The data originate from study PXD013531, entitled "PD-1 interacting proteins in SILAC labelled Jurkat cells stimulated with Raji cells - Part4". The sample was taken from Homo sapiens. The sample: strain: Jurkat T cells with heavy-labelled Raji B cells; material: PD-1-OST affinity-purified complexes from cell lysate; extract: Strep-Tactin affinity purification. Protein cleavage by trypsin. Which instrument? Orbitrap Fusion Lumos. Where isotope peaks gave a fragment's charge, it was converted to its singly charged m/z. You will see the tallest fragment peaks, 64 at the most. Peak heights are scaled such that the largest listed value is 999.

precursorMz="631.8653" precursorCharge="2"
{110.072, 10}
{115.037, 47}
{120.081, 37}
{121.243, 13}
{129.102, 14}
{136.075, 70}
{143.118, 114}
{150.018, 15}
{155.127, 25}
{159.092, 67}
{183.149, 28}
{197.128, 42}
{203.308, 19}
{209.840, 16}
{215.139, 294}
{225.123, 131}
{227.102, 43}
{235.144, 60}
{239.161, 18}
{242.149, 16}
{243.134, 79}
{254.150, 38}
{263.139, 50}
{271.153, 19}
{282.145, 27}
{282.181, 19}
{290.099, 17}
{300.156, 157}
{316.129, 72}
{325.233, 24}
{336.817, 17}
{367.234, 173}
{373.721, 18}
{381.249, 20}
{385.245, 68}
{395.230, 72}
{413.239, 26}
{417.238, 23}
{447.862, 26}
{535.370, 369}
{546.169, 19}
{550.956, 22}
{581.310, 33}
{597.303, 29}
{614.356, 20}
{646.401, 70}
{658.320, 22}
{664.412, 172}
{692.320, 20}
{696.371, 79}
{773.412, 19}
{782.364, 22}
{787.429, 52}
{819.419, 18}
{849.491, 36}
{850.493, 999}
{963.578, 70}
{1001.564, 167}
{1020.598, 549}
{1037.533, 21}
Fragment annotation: y1 = 155.127 | y3 = 325.233 | y5 = 535.370 | y6 = 664.412 | y7 = 850.493 | y8 = 963.578 | y9 = 1020.598 | b2 = 243.134 | b3 = 300.156 | b4 = 413.239 | y6-18 = 646.401 | y7-17^2+ = 417.238 | b2-18 = 225.123 | b3-18 = 282.145 | b4-18 = 395.230 | b5-18 = 581.310 | a2 = 215.139 | a4 = 385.245 | EP internal = 227.102 | PLA internal = 282.181 | WE internal = 316.129 | PLAV internal = 381.249 | immonium W = 159.092
Call: ELGIWEPLAVK(+8.01) (confidence 99%)
Mods: a heavy SILAC label on K11
Formula: C54[13C]6H95N11[15N]2O16
Share of listed intensity explained: 71%
Backbone bonds with an ion: 7 of 10
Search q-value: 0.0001
Protein's organism: Homo sapiens
Precursor neutral mass: 1261.716 Da